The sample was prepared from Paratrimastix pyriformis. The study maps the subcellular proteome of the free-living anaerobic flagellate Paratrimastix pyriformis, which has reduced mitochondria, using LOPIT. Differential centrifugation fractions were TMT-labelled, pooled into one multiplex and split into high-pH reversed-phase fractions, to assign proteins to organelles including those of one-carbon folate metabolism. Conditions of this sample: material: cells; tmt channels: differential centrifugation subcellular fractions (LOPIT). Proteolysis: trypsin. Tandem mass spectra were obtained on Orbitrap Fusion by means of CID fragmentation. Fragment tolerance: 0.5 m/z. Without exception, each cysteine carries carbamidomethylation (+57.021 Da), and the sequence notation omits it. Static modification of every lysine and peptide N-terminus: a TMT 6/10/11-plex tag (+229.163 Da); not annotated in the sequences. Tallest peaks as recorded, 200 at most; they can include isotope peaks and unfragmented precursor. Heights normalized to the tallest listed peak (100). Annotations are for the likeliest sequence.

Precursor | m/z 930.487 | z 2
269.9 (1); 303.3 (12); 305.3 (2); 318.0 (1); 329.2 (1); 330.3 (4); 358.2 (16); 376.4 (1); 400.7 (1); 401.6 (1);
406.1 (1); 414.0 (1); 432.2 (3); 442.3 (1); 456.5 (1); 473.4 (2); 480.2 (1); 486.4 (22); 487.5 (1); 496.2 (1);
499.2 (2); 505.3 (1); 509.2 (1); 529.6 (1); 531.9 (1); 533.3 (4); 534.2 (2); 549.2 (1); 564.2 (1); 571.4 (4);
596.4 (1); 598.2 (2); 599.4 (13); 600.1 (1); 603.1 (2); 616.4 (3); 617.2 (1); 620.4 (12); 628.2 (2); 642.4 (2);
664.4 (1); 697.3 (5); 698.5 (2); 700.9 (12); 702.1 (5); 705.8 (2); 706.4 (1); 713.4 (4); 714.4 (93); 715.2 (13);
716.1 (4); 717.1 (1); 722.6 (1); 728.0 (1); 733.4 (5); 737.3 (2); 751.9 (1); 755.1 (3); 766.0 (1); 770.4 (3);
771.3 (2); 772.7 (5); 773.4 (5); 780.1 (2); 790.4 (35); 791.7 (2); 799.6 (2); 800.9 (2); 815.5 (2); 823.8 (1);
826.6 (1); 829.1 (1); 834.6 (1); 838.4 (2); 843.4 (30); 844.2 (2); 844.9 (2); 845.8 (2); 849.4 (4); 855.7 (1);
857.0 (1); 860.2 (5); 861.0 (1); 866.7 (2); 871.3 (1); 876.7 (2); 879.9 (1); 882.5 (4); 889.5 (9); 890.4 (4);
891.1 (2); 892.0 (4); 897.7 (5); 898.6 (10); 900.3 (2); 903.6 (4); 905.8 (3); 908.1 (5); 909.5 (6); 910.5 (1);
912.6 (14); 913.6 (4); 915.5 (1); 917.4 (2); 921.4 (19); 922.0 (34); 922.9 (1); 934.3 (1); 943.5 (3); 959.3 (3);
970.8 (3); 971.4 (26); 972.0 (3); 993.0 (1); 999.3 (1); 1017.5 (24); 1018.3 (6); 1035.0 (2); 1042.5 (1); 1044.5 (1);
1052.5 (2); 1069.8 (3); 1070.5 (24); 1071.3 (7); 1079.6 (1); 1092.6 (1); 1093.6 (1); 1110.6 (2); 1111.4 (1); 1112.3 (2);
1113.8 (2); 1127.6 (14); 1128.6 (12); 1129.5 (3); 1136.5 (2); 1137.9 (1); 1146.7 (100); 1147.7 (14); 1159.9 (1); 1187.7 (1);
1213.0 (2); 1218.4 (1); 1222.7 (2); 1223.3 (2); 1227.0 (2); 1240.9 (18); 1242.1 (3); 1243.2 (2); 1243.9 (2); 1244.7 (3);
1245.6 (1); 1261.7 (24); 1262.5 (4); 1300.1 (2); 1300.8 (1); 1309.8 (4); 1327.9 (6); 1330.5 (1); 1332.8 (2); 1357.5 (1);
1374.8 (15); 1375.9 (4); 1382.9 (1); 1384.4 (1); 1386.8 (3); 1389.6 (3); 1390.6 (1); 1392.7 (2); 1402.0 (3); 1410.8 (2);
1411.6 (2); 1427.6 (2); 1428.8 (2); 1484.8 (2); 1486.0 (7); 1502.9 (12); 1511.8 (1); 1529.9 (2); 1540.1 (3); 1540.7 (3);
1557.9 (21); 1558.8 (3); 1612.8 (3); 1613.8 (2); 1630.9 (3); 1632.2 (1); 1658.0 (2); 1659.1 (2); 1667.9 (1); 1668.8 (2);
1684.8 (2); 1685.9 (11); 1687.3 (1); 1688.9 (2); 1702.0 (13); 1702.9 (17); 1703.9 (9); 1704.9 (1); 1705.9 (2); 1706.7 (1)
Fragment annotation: 303.3 (y2); 432.2 (y3); 533.3 (y4); 620.4 (y5); 733.4 (y6); 790.4 (y7); 889.5 (y8); 1017.5 (y9); 1146.7 (y10); 1261.7 (y11); 1374.8 (y12); 1502.9 (y13); 358.2 (b1); 486.4 (b2); 599.4 (b3); 714.4 (b4); 843.4 (b5); 971.4 (b6); 1070.5 (b7); 1127.6 (b8); 1240.9 (b9); 1327.9 (b10); 1557.9 (b12); 1685.9 (b13); 1244.7 (y11-NH3); 697.3 (b4-NH3); 1309.8 (b10-H2O); 1410.8 (b11-H2O); 1540.7 (b12-NH3); 330.3 (a1); 571.4 (a3); 815.5 (a5); 943.5 (a6); 921.4 (precursor-H2O++); 487.5 (b2 isotope); 534.2 (y4 isotope); 715.2 (b4 isotope); 890.4 (y8 isotope); 1018.3 (y9 isotope); 1128.6 (b8 isotope); 1147.7 (y10 isotope); 1242.1 (b9 isotope); 1245.6 (y11-NH3 isotope); 1262.5 (y11 isotope); 1375.9 (y12 isotope); 1411.6 (b11-H2O isotope); 1558.8 (b12 isotope)
Plausible peptides:
  QQLDEQVGLSTEQR (prob. 0.99)
Modified residues: only the fixed ones
Calculated monoisotopic mass: 1858.9588 Da
Intensity explained: 63%
Cleavages seen: 13 of 13
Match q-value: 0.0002
From protein: Uncharacterized protein (PAPYR_6618, A0ABQ8UHY6)
Residues: 149-162
Stretches of unproven order: none